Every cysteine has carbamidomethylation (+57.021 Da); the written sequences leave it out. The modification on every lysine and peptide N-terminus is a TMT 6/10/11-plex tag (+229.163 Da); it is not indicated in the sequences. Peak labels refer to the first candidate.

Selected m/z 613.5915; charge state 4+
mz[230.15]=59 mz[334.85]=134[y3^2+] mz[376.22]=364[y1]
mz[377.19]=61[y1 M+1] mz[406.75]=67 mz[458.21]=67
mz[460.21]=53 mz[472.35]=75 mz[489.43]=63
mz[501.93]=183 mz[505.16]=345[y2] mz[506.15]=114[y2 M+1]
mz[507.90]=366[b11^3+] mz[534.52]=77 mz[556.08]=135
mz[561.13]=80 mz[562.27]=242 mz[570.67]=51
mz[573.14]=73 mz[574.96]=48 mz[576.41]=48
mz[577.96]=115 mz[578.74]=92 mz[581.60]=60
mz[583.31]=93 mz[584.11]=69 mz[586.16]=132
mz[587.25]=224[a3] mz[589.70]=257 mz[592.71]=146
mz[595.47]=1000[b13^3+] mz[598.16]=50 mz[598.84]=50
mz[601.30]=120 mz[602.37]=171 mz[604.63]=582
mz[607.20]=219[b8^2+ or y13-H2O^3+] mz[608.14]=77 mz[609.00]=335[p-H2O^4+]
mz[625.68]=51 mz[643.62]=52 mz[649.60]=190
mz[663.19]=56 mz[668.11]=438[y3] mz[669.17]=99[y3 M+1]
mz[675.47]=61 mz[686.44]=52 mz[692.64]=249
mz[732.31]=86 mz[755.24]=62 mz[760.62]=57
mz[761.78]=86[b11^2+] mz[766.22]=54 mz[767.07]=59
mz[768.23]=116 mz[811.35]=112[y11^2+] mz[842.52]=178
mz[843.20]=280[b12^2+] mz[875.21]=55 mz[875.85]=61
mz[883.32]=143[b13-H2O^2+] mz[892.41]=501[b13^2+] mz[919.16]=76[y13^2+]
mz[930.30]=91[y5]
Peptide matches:
#1 TFHSQLLRPPDYVYEK: very high, 99%
PTMs: only the fixed ones; Elemental formula: C109[13C]8H177N25[15N]2O30; Calculated mass: 2450.3364 Da; Precursor error: +0.2 ppm; Matched intensity: 51%; Backbone bonds with an ion: 7 of 15; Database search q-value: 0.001; From protein: Transmembrane protein 132B (Tmem132b, F7BAB2); Protein positions: 992-1007; Organism: Mus musculus; Precursor neutral mass: 2450.337 Da

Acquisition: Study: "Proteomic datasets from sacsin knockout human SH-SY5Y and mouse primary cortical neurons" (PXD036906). The sample was obtained from Mus musculus. Digestion enzyme: trypsin. Method used for fragmentation: CID. MS2 resolution: low (0.5 m/z tolerance).